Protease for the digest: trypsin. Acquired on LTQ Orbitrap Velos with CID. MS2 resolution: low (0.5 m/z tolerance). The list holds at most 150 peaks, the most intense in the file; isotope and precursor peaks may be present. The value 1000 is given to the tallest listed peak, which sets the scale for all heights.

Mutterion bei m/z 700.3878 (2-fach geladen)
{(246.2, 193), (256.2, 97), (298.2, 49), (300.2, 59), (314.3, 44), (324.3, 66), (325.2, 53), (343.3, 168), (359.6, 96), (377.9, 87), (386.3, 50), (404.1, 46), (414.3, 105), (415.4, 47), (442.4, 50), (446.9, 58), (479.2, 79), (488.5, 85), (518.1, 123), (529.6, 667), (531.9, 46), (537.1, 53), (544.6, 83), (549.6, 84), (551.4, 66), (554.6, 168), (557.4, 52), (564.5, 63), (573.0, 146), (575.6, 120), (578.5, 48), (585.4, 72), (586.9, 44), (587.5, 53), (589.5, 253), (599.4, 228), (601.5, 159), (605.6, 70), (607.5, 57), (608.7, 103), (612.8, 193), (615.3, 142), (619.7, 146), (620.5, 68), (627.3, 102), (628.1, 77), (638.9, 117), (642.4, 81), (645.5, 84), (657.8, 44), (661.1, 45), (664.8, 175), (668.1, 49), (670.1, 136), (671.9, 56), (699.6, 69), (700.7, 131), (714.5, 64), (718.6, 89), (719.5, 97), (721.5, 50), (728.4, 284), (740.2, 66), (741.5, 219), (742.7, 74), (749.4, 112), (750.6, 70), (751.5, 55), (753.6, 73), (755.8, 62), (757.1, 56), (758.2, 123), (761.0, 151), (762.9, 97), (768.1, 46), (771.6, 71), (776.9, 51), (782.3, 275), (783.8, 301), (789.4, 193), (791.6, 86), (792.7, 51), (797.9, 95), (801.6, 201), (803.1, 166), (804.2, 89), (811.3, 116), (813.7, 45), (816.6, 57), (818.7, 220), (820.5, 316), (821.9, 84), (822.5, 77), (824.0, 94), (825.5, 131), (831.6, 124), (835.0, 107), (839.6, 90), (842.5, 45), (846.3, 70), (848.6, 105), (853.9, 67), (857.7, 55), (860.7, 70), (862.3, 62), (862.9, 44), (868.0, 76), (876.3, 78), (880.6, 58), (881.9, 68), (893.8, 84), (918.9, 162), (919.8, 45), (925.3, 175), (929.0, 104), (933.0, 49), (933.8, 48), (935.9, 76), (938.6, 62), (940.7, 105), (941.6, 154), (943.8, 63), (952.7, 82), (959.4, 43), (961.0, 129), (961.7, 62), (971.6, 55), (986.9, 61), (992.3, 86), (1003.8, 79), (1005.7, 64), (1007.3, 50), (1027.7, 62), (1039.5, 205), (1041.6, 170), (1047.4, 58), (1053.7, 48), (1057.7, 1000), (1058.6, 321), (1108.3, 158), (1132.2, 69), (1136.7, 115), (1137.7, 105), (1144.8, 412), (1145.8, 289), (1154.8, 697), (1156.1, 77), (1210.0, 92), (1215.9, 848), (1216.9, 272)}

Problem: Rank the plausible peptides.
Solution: AIASPELETELKV
Match probability: 0.99

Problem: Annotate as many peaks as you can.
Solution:
246.2: y2
256.2: b3
343.3: b4
488.5: y4
529.6: y9²⁺
551.4: b6-H2O
573.0: y10²⁺
589.5: y5
608.7: y11²⁺
718.6: y6
831.6: y7
1041.6: b10
1057.7: y9
1058.6: y9 M+1
1136.7: b11-H2O
1144.8: y10
1145.8: y10 M+1
1154.8: b11
1215.9: y11
1216.9: y11 M+1

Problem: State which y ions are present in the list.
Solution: y2, y4, y5, y6, y7, y9, y10 and y11.

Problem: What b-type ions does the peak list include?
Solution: b3, b4, b10 and b11.